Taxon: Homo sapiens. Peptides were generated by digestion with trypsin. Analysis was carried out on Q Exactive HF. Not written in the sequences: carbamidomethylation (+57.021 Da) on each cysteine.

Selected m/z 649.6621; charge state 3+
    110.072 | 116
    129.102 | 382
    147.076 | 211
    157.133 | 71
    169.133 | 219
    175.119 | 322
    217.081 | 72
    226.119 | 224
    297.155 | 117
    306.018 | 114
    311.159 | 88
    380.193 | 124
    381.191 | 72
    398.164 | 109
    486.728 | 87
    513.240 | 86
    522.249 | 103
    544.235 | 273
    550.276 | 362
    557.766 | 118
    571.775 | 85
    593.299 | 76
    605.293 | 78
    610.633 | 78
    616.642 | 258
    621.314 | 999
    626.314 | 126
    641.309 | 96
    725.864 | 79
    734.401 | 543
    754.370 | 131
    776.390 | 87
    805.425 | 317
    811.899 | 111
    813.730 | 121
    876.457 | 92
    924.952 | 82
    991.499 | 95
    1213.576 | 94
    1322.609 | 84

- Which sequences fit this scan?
  VPQATKAEMDAAIASCKR (0.99)

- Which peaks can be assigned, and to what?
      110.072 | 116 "unknown"
    129.102 | 382 "unknown"
    147.076 | 211 "unknown"
    157.133 | 71 "unknown"
    169.133 | 219 "a2"
    175.119 | 322 "y1"
    217.081 | 72 "unknown"
    226.119 | 224 "int PQ"
    297.155 | 117 "int PQA"
    306.018 | 114 "unknown"
    311.159 | 88 "y5++"
    380.193 | 124 "unknown"
    381.191 | 72 "unknown"
    398.164 | 109 "unknown"
    486.728 | 87 "unknown"
    513.240 | 86 "unknown"
    522.249 | 103 "unknown"
    544.235 | 273 "unknown"
    550.276 | 362 "y4"
    557.766 | 118 "unknown"
    571.775 | 85 "b11++"
    593.299 | 76 "unknown"
    605.293 | 78 "unknown"
    610.633 | 78 "unknown"
    616.642 | 258 "y17+++"
    621.314 | 999 "y5"
    626.314 | 126 "unknown"
    641.309 | 96 "unknown"
    725.864 | 79 "y13++"
    734.401 | 543 "y6"
    754.370 | 131 "unknown"
    776.390 | 87 "y14++"
    805.425 | 317 "y7"
    811.899 | 111 "y15++"
    813.730 | 121 "unknown"
    876.457 | 92 "y8"
    924.952 | 82 "unknown"
    991.499 | 95 "y9"
    1213.576 | 94 "b12"
    1322.609 | 84 "y12"